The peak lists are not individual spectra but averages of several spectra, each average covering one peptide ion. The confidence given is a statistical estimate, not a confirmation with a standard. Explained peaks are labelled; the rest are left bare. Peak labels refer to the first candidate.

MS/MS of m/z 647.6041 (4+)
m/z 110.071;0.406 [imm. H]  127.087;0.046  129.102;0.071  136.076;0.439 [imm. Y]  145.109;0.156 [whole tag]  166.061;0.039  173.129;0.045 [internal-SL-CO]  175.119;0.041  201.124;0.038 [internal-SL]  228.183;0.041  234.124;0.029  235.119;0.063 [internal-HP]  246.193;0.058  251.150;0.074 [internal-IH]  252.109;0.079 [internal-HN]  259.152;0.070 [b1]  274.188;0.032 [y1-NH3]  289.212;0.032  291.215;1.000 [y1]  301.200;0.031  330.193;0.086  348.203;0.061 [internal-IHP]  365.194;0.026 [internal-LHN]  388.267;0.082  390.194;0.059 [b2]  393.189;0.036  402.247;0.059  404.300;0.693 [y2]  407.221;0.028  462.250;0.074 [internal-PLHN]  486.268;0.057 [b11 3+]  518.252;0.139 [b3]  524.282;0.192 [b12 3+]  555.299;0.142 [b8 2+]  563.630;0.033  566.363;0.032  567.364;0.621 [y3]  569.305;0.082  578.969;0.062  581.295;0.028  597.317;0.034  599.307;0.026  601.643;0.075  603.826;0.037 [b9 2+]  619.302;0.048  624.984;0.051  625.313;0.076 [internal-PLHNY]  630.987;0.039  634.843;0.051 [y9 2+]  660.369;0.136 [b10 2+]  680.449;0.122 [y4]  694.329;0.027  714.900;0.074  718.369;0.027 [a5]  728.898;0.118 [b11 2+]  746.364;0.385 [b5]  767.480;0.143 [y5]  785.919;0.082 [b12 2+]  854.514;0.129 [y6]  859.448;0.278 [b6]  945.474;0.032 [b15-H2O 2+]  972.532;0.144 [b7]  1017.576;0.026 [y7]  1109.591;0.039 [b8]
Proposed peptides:
1. [iTRAQ4plex]-NMQEVIIHPLHNYSSLYIK[iTRAQ4plex] | high
PTMs: an iTRAQ 4-plex tag on the N-terminus and an iTRAQ 4-plex tag on K19
Calculated monoisotopic mass: 2586.3872 Da
Intensity explained: 83%
Protein: Proline--tRNA ligase (proRS, Q8I5R7)
Location: 138-156
Order taken from the database: E4-V5

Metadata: Sample source (organism): Plasmodium falciparum. Fragment ions were generated by HCD.